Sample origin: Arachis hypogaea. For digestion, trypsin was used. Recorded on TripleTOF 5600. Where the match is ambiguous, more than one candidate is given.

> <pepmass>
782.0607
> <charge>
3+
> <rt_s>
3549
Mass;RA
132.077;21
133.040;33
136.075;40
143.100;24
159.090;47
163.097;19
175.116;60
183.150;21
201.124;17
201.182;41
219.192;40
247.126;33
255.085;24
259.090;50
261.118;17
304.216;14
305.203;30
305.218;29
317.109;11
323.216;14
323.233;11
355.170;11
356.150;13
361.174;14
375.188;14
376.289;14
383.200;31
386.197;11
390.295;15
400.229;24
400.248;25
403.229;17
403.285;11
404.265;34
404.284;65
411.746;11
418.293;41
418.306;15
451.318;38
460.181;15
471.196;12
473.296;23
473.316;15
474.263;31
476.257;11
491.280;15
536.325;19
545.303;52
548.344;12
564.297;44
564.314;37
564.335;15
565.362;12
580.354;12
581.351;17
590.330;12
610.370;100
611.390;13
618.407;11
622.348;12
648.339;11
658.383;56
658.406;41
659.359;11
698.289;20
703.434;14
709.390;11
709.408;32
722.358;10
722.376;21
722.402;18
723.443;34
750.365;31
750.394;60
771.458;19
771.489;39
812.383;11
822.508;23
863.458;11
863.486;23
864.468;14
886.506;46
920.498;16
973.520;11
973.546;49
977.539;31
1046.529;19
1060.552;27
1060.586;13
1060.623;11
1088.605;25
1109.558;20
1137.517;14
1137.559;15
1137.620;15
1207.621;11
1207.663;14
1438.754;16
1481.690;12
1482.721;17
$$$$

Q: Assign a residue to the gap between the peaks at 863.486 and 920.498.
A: The gap equals 57.012 and corresponds to glycine (G), which has a residue mass of 57.021.

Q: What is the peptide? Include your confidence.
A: {"(+304.21)-VC(+57.02)WIGGC(+57.02)FSSDILAAIDR": 0.99}

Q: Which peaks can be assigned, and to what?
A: W immonium 159.090 | y1+ 175.116 | a1+ 376.289 | y3-NH3+ 386.197 | y3+ 403.229 | b1+ 404.284 | y4+ 474.263 | a2+ 536.325 | y5+ 545.303 | b2+ 564.314 | y6+ 658.383 | a3+ 722.402 | b3+ 750.394 | y7+ 771.458 | b4+ 863.486 | y8+ 886.506 | b5+ 920.498 | y9+ 973.520 | y10+ 1060.552 | a7+ 1109.558 | b7+ 1137.559 | y11+ 1207.621 | y14+ 1481.690

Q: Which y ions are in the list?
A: y1, y3, y4, y5, y6, y7, y8, y9, y10, y11 and y14.